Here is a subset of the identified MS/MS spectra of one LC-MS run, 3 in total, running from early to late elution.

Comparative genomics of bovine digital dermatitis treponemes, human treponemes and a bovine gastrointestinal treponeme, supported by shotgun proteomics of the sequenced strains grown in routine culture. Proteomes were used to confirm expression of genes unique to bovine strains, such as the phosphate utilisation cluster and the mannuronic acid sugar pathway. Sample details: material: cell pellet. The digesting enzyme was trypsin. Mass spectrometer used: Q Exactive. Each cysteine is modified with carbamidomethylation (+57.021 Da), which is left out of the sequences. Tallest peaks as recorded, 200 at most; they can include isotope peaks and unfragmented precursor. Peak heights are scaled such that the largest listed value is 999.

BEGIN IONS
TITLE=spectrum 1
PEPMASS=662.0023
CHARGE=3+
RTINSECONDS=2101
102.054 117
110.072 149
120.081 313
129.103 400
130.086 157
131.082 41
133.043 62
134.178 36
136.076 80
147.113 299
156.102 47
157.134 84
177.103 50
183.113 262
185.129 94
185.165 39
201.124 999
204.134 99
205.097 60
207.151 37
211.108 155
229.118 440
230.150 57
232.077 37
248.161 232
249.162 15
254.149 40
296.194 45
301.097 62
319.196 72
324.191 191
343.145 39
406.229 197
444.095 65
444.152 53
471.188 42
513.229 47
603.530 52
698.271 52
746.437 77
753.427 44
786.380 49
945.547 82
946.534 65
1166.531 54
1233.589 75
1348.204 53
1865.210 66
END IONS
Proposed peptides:
- EVIACSAGNHAQGVALSATK (strong)
Modifications: only the fixed ones
Chemical formula: C82H138N26O29S
Calculated mass: 1982.9844 Da
Bond coverage: 8 of 19
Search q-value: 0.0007
Ion assignments: y1 147.113 | y2 248.161 | y3 319.196 | y4 406.229 | y8 746.437 | y10 945.547 | y16 2+ 786.380 | b2 229.118 | y1-H2O 129.103 | y1-NH3 130.086 | y2-H2O 230.150 | b2-H2O 211.108 | b3-H2O 324.191 | a1 102.054 | a2 201.124 | int IA-CO 157.134 | int IA 185.129 | immonium H 110.072 | immonium C(cam) 133.043 | y2 iso1 249.162

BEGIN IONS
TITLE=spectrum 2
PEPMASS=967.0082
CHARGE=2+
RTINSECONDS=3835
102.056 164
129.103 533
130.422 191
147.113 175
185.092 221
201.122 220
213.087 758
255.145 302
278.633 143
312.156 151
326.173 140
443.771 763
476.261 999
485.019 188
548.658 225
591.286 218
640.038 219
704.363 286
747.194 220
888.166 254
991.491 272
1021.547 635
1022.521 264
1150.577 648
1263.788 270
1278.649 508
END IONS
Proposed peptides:
- LSEPDIKEGFILDGFPR (strong)
Modifications: none
Chemical formula: C89H137N21O27
Calculated mass: 1931.9993 Da
Bond coverage: 6 of 16
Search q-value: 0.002
Ion assignments: y4 476.261 | y5 591.286 | y6 704.363 | y9 1021.547 | y10 1150.577 | b2 201.122 | y2-NH3 255.145 | b3-H2O 312.156 | immonium E 102.056

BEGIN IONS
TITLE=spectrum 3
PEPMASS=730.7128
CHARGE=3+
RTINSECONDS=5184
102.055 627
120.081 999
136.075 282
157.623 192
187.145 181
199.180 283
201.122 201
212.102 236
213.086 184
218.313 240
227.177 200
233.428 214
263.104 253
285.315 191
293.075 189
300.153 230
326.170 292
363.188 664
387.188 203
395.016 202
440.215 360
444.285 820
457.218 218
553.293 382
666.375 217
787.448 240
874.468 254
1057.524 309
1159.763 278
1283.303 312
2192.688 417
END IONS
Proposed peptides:
- NPDILIFDEATSALDVISEK (strong)
Modifications: none
Chemical formula: C97H156N22O35
Calculated mass: 2189.1103 Da
Bond coverage: 6 of 19
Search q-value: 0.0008
Ion assignments: y3 363.188 | b2 212.102 | b4 440.215 | b5 553.293 | b6 666.375 | b9 1057.524 | int ALD 300.153 | int PDI 326.170 | int SALD 387.188 | immonium E 102.055 | immonium F 120.081